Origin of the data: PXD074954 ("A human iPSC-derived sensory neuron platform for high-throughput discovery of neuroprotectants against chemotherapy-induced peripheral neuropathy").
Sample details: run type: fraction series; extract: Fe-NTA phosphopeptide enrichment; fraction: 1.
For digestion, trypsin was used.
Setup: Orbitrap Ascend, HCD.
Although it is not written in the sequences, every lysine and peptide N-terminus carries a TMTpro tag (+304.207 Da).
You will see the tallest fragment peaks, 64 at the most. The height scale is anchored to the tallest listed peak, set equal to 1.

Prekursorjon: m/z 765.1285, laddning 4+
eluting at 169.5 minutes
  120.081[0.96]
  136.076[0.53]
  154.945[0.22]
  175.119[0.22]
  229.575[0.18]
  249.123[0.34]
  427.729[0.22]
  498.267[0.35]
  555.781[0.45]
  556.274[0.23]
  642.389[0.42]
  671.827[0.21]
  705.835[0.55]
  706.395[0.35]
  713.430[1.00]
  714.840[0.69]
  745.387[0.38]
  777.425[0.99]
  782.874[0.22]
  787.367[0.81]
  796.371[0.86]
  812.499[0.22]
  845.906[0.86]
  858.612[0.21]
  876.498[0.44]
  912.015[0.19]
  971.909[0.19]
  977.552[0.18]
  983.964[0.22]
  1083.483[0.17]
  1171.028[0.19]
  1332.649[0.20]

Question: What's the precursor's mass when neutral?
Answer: Mass (neutral) 3056.485 Da, computed as (m/z − 1.00728) × 4.

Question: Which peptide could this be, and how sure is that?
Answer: YNYHLDSSGSYVFENTVATVM(ox)ALR
Est. probability: 99%
Other contenders: none

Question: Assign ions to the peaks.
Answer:
* 120.081 = imm(F)
* 136.076 = imm(Y)
* 175.119 = y1
* 498.267 = b5^2+
* 555.781 = b6^2+
* 705.835 = b10-18^2+
* 706.395 = y6
* 713.430 = y7-64
* 714.840 = b10^2+
* 745.387 = b3
* 777.425 = y7
* 787.367 = b11-18^2+
* 796.371 = b11^2+
* 812.499 = y8-64
* 845.906 = b12^2+
* 876.498 = y8
* 977.552 = y9
* 983.964 = b14^2+

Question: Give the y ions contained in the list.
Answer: y1, y6, y7, y8 and y9.

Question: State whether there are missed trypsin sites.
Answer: Zero.

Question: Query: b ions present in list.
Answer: b3, b5, b6, b10, b11, b12 and b14.